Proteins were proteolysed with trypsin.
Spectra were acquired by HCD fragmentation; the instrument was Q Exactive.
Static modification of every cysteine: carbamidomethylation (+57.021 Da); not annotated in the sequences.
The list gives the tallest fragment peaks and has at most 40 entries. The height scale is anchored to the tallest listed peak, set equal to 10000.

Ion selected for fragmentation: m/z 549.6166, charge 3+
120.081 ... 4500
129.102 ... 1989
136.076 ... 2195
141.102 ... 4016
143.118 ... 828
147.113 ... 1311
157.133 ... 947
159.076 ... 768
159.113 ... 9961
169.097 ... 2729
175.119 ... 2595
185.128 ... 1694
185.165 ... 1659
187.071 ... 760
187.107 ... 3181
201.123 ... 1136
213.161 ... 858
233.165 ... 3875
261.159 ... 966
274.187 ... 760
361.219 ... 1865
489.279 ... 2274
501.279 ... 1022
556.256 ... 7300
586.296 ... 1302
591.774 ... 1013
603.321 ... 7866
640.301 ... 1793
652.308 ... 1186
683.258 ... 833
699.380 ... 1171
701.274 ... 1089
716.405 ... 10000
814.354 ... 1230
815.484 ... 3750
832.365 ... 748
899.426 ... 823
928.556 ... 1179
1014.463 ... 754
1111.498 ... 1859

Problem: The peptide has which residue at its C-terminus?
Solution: The residue is arginine (R).

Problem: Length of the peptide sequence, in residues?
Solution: Length: 16 residues.

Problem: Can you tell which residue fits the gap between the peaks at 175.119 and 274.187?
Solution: The separation is 99.068, consistent with valine (V) at residue mass 99.068.

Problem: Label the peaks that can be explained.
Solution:
- 175.119: y1
- 274.187: y2
- 361.219: y3
- 489.279: y4
- 603.321: y5
- 716.405: y6
- 928.556: y8
- 187.107: b2
- 832.365: b9
- 586.296: y5-NH3
- 699.380: y6-NH3
- 169.097: b2-H2O
- 701.274: b8-H2O
- 814.354: b9-H2O
- 159.113: a2
- 159.076: GE-CO internal
- 185.165: LV-CO internal
- 187.071: GE internal
- 201.123: SL internal
- 213.161: LV internal

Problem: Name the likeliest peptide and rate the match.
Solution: SVSGEDGSLVLNQSVR
Probability correct: 0.99

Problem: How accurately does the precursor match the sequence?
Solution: The expected m/z is 549.6163, making the error +0.5 ppm.

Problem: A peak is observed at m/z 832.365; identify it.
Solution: At m/z 832.365 the ion is b9, which denotes the first 9 residues (SVSGEDGSL), charge 1+.

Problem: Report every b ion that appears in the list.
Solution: b2 and b9.

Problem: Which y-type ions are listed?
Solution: y1, y2, y3, y4, y5, y6 and y8.